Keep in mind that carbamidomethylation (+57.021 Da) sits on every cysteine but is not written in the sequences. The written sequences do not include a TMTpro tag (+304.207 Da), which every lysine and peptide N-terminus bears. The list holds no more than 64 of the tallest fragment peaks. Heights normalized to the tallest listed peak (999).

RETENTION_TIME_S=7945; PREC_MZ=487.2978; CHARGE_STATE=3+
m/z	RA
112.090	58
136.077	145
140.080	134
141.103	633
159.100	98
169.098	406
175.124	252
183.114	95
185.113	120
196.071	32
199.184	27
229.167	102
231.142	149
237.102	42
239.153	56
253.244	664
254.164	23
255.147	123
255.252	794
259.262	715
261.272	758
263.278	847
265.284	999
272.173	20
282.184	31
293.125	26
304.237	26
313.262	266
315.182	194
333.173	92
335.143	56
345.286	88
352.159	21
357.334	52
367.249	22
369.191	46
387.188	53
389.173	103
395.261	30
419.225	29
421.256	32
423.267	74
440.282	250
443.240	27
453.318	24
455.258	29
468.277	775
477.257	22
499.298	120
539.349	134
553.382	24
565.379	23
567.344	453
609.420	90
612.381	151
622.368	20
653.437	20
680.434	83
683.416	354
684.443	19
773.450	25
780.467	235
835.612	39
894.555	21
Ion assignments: [(272.173, "y2+ +PR"), (499.298, "y4+ +LN"), (612.381, "y5+ +I"), (683.416, "y6+ +A"), (780.467, "y7+ +P"), (468.277, "b1+ +Y"), (567.344, "b2+ +V"), (680.434, "b3+ +L"), (255.147, "y2-NH3+"), (369.191, "y3-NH3+"), (440.282, "a1+"), (539.349, "a2+"), (136.077, "imm Y")]
ID: YVLPAILNPR
Match confidence: probable, 90%
Mods: only the fixed ones
Calculated monoisotopic mass: 1458.8883 Da
Precursor mass error: -11.5 ppm
Explained intensity: 25%
Cleavages seen: 7 of 9

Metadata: The sample comes from Cricetulus griseus. Experimental condition: run type: fraction series; strain: CHO-K1 GS; material: cells; extract: tryptic peptides, high pH reversed-phase fraction; fraction: fraction 4. The sample was digested using trypsin. For these measurements the instrument was timsTOF Pro.